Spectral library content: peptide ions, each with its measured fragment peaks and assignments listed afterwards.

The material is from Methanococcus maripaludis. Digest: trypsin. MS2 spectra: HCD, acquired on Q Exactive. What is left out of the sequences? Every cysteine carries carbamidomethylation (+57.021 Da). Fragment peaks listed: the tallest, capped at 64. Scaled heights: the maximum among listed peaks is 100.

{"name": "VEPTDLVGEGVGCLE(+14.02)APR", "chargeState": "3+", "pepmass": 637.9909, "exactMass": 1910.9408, "Mz": [816.405, 486.268, 343.210, 599.353, 314.135, 201.124, 427.220, 272.172, 972.495, 759.384, 1158.560, 526.289, 229.119, 655.331, 187.072, 175.119, 399.225, 255.146, 769.374, 754.401, 244.093, 425.168, 915.474, 218.060, 498.294, 296.125, 712.354, 997.485, 1257.629, 538.251, 315.167, 240.135, 199.108, 331.144, 751.362, 843.470, 157.098, 246.128, 811.421, 133.043, 159.092, 343.163, 326.184, 583.308, 171.113, 772.434, 1101.532, 297.156, 1140.547, 328.188, 524.239, 468.258, 183.113, 1029.551, 330.167, 556.260, 694.344, 201.034, 627.336, 380.194, 371.157, 274.122, 609.330, 868.446], "int": [100, 41, 33, 31, 30, 28, 25, 24, 24, 22, 21, 21, 21, 17, 13, 12, 12, 12, 10, 9, 9, 8, 8, 7, 7, 7, 6, 6, 5, 5, 4, 4, 4, 4, 4, 4, 4, 4, 4, 3, 3, 3, 3, 3, 3, 3, 3, 3, 3, 3, 3, 3, 3, 3, 3, 2, 2, 2, 2, 2, 2, 2, 2, 2], "ann": ["y7", "y4", "y3", "y5", "internal-PTD", "a2", "b4", "y2", "y9", "y6", "y11", "internal-PTDLV", "b2", "b6", "internal-GE", "y1", "a4", "y2-17", "", "b7", "internal-GEG", "", "y8", "internal-GC", "", "internal-PTD-18", "", "b10", "y12", "", "", "", "internal-PT", "internal-GCL", "", "", "internal-VG", "internal-CL-28", "b8", "Imm-C(cam)", "", "internal-VGEG", "y3-17", "internal-PTDLVG", "internal-PT-28", "", "y10", "", "y11-18", "internal-DLV", "b5-18", "y4-18", "", "", "internal-TDL", "", "", "", "a6", "y6^2", "", "internal-CL", "", ""]}
Chance of being right: 90%